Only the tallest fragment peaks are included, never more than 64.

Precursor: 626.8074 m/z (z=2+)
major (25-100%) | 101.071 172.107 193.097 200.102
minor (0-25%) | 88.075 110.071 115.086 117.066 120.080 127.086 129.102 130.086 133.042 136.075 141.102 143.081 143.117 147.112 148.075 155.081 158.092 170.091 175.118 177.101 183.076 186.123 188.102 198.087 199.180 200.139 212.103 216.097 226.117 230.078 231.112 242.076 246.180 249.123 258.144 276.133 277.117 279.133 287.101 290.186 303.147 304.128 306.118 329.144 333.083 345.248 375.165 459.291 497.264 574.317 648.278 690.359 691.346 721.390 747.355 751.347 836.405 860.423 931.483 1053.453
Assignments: 147.112 (y1) | 648.278 (y5) | 747.355 (y6) | 860.423 (y7) | 931.483 (y8) | 129.102 (y1-18) | 130.086 (y1-17) | 258.144 (y2-18) | 304.128 (b2-18) | 375.165 (b3-18) | 193.097 (a1) | 101.071 (immonium Q) | 136.075 (immonium Y)
Best match: (cam)-YTALVDQEEK
How sure: more likely than not
Alternative assignments: none in contention
Precursor neutral mass: 1251.600 Da

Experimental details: Cleavage enzyme: trypsin. How were the ions fragmented? By HCD.